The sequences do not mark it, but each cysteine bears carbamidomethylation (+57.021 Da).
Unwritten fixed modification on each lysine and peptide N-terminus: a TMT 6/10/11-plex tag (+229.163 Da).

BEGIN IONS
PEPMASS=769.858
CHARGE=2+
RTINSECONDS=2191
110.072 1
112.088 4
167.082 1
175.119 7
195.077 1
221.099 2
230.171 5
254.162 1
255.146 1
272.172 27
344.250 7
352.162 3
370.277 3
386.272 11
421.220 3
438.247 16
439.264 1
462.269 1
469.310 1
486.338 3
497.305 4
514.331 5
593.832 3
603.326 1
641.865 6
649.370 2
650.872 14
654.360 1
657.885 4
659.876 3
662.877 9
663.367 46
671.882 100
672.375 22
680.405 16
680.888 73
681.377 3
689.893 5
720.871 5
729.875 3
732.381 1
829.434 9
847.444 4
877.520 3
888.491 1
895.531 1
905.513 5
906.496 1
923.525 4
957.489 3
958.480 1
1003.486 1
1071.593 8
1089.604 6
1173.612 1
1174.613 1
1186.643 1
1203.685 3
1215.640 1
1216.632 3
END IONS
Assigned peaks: 112.088 [R-17 immonium] | 175.119 [y1] | 230.171 [whole tag] | 254.162 [y2-18] | 255.146 [y2-17] | 272.172 [y2] | 386.272 [b1] | 438.247 [y4-98] | 486.338 [a2] | 497.305 [b2-17] | 514.331 [b2] | 680.405 [b4-98] | 720.871 [precursor-98(2+)] | 905.513 [b6-98] | 1003.486 [b6]
Peptide matches:
#1 RQPS[Phospho]PQPS[Phospho]PR, 0.99
Modified residues: phosphorylation on S4 and phosphorylation on S8; Molecular formula: C56[13C]4H102N19[15N]O23P2; Matched intensity: 23%; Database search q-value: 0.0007; Protein match: Serine/arginine repetitive matrix protein 2 (Srrm2, Q8BTI8); Location: 2653-2662; Order not shown by the fragments: P3-Q6, P7-S8

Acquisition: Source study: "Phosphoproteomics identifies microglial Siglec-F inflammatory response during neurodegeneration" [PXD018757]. Organism of origin: Mus musculus. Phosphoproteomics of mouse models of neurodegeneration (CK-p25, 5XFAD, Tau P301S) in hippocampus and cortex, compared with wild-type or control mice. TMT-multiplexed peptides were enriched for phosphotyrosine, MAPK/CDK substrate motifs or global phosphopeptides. Sample conditions: method: TMT labelled, phosphopeptide enrichment, LC-MS/MS. Proteolysis: trypsin. MS/MS fragmentation: HCD.